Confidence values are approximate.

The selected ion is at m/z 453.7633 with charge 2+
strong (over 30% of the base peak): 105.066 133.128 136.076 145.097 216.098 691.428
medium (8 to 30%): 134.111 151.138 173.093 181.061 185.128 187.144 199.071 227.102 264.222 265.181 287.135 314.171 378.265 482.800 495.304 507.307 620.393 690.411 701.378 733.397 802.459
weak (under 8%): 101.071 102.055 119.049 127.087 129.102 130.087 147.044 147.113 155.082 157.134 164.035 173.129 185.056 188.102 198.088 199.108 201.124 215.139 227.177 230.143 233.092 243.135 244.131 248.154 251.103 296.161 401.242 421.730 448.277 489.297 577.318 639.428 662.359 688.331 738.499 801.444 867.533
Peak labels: 151.14 [y1 +K(+4)], 265.18 [y2 +N], 378.27 [y3 +L], 507.31 [y4 +E], 620.39 [y5 +L], 691.43 [y6 +A], 216.10 [b2 +SQ], 287.14 [b3 +A], 133.13 [y1-H2O], 134.11 [y1-NH3], 248.15 [y2-NH3], 489.30 [y4-H2O], 802.46 [y7-NH3], 401.24 [y7-H2O^2], 198.09 [b2-H2O], 199.07 [b2-NH3], 188.10 [a2], 296.16 [internal ALE-H2O], 314.17 [internal ALE], 101.07 [imm. Q], 102.06 [imm. E]
Likeliest peptide: SQALELNK(+4), probability 99%
PTMs: a SILAC label on K8
Calculated mass: 905.5120 Da
Precursor error: +0.0 ppm
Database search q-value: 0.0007
Organism: Homo sapiens
Order taken from the database: S1-Q2

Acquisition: Taxonomy: Homo sapiens. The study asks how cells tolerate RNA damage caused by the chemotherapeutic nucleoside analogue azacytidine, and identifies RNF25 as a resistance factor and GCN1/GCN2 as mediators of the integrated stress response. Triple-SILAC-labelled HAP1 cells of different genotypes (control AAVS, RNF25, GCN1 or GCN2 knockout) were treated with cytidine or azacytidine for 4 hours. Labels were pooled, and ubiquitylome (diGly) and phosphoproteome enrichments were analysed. The sample: strain: HAP1; material: cells; dose: 5 µM; time: 4 hours; extract: diGly (ubiquitin remnant) peptide enrichment. Enzyme used for proteolysis: trypsin. Acquisition: HCD on Q Exactive Plus.